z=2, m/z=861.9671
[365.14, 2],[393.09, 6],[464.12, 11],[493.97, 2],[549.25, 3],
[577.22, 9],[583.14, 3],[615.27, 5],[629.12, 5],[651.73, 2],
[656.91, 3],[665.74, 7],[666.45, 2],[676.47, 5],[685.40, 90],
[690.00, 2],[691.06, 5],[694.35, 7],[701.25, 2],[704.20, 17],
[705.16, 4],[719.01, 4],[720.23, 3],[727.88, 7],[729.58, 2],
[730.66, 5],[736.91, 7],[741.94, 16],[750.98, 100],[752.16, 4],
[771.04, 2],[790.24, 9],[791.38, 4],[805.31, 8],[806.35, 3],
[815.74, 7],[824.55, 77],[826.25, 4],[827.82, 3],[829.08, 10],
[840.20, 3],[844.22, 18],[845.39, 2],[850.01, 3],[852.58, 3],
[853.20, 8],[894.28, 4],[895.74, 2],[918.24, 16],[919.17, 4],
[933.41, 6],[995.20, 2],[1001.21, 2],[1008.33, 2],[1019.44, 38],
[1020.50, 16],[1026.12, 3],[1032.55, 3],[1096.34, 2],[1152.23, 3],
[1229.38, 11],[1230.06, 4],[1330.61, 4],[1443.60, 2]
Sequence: [TMT6plex]-QADFVQTPITGIFG [0.90]
Mods: a TMT 6/10/11-plex tag on the N-terminus; Elemental formula: C77[13C]4H124N17[15N]O23; Monoisotopic mass: 1721.9191 Da; Precursor error: +0.3 ppm; Organism: Homo sapiens
Matched peaks: 393.09: y4; 493.97: y5; 704.20: y7; 705.16: y7 M+1; 790.24: b5; 791.38: b5 M+1; 805.31: y8; 806.35: y8 M+1; 918.24: b6; 919.17: b6 M+1; 933.41: y9; 1019.44: b7; 1020.50: b7 M+1; 1032.55: y10; 1229.38: b9; 1330.61: b10

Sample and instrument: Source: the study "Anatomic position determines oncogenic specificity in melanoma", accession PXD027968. Organism: Homo sapiens. Conditions of this sample: strain: WM3918; material: melanoma cells; genotype: CRKL overexpression; extract: anti-V5 immunoprecipitation; multiplexed groups: V5-tagged CRKL bait (6 replicates) and untagged CRKL control (5 replicates). Proteolytic enzyme: trypsin. Mass spectrometer: Orbitrap Fusion Lumos. Fragmentation method: CID. Fragment masses are of low resolution, good to about 0.5 m/z.